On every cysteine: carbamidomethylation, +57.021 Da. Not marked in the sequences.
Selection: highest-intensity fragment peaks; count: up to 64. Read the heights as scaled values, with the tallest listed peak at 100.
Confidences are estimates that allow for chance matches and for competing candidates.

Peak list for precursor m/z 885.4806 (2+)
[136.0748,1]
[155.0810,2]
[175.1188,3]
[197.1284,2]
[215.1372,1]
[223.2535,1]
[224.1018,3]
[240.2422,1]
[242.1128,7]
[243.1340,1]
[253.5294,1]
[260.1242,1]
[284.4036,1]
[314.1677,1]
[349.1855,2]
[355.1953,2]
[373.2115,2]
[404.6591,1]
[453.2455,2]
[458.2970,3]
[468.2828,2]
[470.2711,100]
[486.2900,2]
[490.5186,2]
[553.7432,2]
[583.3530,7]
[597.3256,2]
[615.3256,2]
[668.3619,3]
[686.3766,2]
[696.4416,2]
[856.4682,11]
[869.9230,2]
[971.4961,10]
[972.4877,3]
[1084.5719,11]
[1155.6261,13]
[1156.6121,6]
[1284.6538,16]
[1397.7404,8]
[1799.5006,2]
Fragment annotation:
- y1, 175.12
- int. TL-H2O, 197.13
- int. TL, 215.14
- b3-H2O, 242.11
- int. LE, 243.13
- b3, 260.12
- int. LEA, 314.17
- b4-H2O, 355.20
- b4, 373.21
- y4-NH3, 453.25
- a5, 458.30
- b5-H2O, 468.28
- y4, 470.27
- b5, 486.29
- y5, 583.35
- b6-H2O, 597.33
- b6, 615.33
- b7-H2O, 668.36
- b7, 686.38
- y6, 696.44
- y7, 856.47
- y8, 971.50
- y9, 1084.57
- y10, 1155.63
- y11, 1284.65
- b13, 1397.74
Best hit: GTTLLEALDCILPPTR, very strong
Calculated monoisotopic mass: 1768.9393 Da | Precursor error: +4.1 ppm | Share of listed intensity explained: 88% | Backbone bonds with an ion: 12 of 15 | Neutral mass: 1768.947 Da

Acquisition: Biological source: Homo sapiens. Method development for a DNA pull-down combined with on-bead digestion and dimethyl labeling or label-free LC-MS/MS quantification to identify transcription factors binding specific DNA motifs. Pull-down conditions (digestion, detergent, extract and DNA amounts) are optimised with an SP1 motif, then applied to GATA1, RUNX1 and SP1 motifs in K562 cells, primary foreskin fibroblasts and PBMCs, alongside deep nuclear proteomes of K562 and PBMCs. Sample conditions: strain: K562; treatment: none (nuclear proteome); extract: nuclear extract, FASP digest; method: label-free, SAX fractionation; fraction: SAX pH 5. Spectra were acquired by HCD fragmentation.